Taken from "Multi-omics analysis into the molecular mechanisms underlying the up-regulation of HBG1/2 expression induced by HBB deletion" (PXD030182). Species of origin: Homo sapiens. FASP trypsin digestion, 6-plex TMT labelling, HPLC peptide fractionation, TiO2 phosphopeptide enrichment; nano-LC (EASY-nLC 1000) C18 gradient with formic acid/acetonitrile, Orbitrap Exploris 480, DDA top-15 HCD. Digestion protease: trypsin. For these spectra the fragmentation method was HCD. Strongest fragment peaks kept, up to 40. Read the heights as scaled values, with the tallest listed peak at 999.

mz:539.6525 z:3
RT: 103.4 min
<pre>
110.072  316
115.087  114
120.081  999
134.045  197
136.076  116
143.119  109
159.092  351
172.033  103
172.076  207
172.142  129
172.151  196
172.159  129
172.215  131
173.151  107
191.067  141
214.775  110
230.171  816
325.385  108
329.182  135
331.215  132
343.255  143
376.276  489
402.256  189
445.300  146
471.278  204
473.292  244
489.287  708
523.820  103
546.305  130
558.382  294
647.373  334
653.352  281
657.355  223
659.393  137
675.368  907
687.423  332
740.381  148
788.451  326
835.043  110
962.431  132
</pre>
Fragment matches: 159.092 is imm W, 230.171 is cleaved tag, 331.215 is b1, 376.276 is y1, 402.256 is b2, 445.300 is y2, 471.278 is b3-18, 489.287 is b3, 558.382 is y3, 647.373 is a4, 657.355 is b4-18, 675.368 is b4, 687.423 is y4, 788.451 is b5
Sequence: [+229.1629]-TASWLAAELS[-18.0106]K[+229.1629]
Match confidence: 90%
Precursor error: +1.1 ppm | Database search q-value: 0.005 | Order not shown by the fragments: none